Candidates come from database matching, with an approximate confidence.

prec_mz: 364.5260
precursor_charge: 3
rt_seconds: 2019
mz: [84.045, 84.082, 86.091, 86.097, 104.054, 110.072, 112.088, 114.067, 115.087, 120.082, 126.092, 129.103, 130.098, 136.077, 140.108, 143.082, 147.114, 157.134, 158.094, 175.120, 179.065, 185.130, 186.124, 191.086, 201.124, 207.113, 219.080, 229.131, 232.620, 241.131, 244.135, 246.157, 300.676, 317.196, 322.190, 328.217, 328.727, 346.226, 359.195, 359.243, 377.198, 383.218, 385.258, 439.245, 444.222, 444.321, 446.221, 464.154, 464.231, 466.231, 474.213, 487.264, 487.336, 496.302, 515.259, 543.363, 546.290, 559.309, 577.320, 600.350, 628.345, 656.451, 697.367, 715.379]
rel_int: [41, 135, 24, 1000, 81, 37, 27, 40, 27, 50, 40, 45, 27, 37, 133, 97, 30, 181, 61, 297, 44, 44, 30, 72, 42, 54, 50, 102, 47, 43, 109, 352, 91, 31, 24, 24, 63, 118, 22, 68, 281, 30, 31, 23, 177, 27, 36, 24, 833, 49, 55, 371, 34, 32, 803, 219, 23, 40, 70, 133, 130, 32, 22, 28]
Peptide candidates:
* TREGALSMAR (0.99)
Modifications: none; Monoisotopic mass: 1090.5553 Da; Intensity explained: 73%; Backbone bonds with an ion: 6 of 9; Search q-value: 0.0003; Protein: MYG1 exonuclease (MYG1, Q9HB07); Species: Homo sapiens
Fragment ions: y1 (175.120), y2 (246.157), y3 (377.198), y4 (464.231), y4++ (232.620), y5 (577.320), b4 (444.222), b5 (515.259), b6 (628.345), b7 (715.379), y1-NH3 (158.094), y2-NH3 (229.131), y4-H2O (446.221), y5-H2O (559.309), b2-NH3 (241.131), b7-H2O (697.367), a5 (487.264), a6 (600.350), prec++ (546.290), internal-AL-CO (157.134), internal-AL (185.130), internal-SM-CO (191.086), internal-LS (201.124), internal-SM (219.080), imm E-H2O (84.045), imm L/I (86.097), imm M (104.054), imm R-NH3 (112.088)

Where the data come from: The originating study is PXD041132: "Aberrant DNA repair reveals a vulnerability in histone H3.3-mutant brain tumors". Taxonomy: Homo sapiens. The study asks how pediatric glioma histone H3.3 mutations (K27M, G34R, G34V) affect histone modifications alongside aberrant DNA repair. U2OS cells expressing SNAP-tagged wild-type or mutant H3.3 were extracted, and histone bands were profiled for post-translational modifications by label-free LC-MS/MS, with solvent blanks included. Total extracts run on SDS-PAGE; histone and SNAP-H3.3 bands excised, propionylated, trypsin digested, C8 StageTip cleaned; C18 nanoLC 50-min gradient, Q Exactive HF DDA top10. The sample: strain: U2OS; material: cells (histone gel bands from total extract). Protease used: trypsin. Fragmentation was carried out by HCD, with Q Exactive HF as the instrument.